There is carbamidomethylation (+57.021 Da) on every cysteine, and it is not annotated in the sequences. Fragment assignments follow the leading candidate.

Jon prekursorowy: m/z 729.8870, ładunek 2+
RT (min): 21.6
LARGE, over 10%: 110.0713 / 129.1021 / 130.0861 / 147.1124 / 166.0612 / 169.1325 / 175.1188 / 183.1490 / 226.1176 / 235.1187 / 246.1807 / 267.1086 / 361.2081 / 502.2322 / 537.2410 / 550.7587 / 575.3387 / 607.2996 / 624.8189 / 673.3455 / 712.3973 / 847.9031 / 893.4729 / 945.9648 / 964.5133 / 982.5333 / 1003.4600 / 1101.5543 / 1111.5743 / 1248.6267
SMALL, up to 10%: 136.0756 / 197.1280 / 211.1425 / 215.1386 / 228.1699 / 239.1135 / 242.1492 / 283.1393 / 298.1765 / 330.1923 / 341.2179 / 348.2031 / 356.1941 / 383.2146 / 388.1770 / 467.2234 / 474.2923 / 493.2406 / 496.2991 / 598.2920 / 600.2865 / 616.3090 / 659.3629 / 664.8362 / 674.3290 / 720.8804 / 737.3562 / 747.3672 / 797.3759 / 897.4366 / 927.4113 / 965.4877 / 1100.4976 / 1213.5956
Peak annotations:
147.1124	y1 +K
246.1807	y2 +V
361.2081	y3 +D
474.2923	y4 +I
575.3387	y5 +T
712.3973	y6 +H
982.5333	y9 +NGV
1111.5743	y10 +E
1248.6267	y11 +H
624.8189	y11 2+
673.3455	y12 2+ +P
211.1425	b2 +IP
348.2031	b3 +H
747.3672	b7
493.2406	b9 2+ +HT
1213.5956	b11 +ID
607.2996	b11 2+
129.1021	y1-H2O
130.0861	y1-NH3
228.1699	y2-H2O
964.5133	y9-H2O
616.3090	y11-NH3 2+
664.8362	y12-NH3 2+
330.1923	b3-H2O
598.2920	b11-H2O 2+
183.1490	a2
720.8804	precursor-H2O 2+
197.1280	TI-H2O internal
215.1386	TI internal
235.1187	PH internal
239.1135	HT internal
267.1086	HE internal
467.2234	HTID internal
110.0713	immonium H
Sequence: IPHENGVHTIDVK
Certainty: 99%
Modifications: none | Elemental formula: C64H103N19O20 | Monoisotopic mass: 1457.7627 Da | Share of listed intensity explained: 65% | Species: Homo sapiens | Neutral mass: 1457.759 Da

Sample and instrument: Taxonomy: Homo sapiens. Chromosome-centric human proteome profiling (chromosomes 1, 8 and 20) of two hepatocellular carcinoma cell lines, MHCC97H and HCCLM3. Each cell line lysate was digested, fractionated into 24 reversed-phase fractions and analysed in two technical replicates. Sample details: run type: fraction series; strain: MHCC97H; material: cells; health: hepatocellular carcinoma; method: Q Exactive, data-dependent LC-MS/MS. MS/MS fragmentation: HCD.